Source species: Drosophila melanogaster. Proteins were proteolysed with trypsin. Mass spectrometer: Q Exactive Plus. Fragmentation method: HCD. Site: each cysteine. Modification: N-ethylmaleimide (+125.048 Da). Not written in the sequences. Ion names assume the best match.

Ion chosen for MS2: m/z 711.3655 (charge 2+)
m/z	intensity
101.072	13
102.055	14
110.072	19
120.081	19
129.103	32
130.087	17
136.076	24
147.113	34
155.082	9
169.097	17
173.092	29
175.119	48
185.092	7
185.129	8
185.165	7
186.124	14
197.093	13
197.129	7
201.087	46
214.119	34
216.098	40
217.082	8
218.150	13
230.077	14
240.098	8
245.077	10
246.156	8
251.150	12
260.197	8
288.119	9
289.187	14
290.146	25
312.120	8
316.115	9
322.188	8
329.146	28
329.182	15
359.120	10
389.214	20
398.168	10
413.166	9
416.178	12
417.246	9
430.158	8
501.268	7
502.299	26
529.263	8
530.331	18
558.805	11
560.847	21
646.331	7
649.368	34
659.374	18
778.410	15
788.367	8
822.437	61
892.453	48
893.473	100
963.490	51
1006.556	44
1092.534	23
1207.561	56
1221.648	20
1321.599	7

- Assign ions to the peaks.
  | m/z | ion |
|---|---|
| 147.113 | y1 +K |
| 218.150 | y2 +A |
| 289.187 | y3 +A |
| 417.246 | y4 +Q |
| 530.331 | y5 +L |
| 659.374 | y6 +E |
| 822.437 | y7 +Y |
| 893.473 | y8 +A |
| 1006.556 | y9 +L |
| 1221.648 | y11 +SQ |
| 201.087 | b2 +AE |
| 288.119 | b3 +S |
| 416.178 | b4 +Q |
| 529.263 | b5 +L |
| 129.103 | y1-H2O |
| 130.087 | y1-NH3 |
| 558.805 | y10-H2O(2+) |
| 398.168 | b4-H2O |
| 173.092 | a2 |
| 501.268 | a5 |
| 329.182 | int SQL |
| 101.072 | immonium Q |
| 102.055 | immonium E |
| 136.076 | immonium Y |

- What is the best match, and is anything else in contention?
  AESQLAYELQAAK
Certainty: 0.99
Looks chimeric with: VNDEANEFLVDR (2+), giving y1 175.119, b2 214.119, y2 290.146, b3 329.146, y3 389.214, y4 502.299, y5 649.368, y6 778.410, y7 892.453, y8 963.490, y9 1092.534, y10 1207.561, y11 1321.599